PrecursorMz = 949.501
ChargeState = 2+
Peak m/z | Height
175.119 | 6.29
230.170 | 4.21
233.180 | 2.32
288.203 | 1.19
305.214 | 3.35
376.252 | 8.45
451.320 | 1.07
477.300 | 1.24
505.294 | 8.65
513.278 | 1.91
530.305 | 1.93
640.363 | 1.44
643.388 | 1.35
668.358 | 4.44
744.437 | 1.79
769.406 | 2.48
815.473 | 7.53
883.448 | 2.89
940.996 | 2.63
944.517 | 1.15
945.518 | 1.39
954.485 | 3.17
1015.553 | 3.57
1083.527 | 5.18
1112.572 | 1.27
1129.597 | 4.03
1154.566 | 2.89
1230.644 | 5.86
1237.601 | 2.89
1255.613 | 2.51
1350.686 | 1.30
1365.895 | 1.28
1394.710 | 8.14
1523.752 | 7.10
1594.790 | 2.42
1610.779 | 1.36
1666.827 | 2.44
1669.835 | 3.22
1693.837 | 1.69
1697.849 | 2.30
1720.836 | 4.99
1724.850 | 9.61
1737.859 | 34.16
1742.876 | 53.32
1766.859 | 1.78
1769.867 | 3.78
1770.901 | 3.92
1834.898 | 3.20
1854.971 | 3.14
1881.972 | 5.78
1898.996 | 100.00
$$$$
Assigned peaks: 175.119: y1+ +R, 288.203: y2+ +L, 530.305: y4+ +NQ, 643.388: y5+ +I, 744.437: y6+ +T, 815.473: y7+ +A, 944.517: y8+ +E, 1015.553: y9+ +A, 1129.597: y10+ +N, 1230.644: y11+ +T, 376.252: b1+ +(tmtpro)-A, 505.294: b2+ +E, 668.358: b3+ +Y, 769.406: b4+ +T, 883.448: b5+ +N, 954.485: b6+ +A, 1083.527: b7+ +E, 1154.566: b8+ +A, 1255.613: b9+ +T, 513.278: y4-NH3+, 1112.572: y10-NH3+, 1237.601: b9-H2O+, 1350.686: b10-H2O+, 477.300: a2+, 640.363: a3+, 940.996: precursor-NH3++, 305.214: intact tag
Interpretation: (tmtpro)-AEYTNAEATINQLR [confident, 99%]
Mods: a TMTpro tag on the N-terminus
Explained intensity: 26%
Backbone bonds with an ion: 12 of 13
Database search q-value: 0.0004
Protein match: Early endosome antigen 1 (EEA1, A0A9F5MV58)
Location: 323-336
Measured neutral mass: 1896.987 Da
Order not fixed by the main ion series: N11-Q12

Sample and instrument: Taxonomy: Python bivittatus. The sample: material: heart ventricle tissue; mixed: pooled feeding timepoints (TMT multiplex). Peptides were generated by digestion with trypsin. These spectra were measured on Q Exactive HF-X. Fragments with a clear isotope pattern were recalculated as singly charged ions.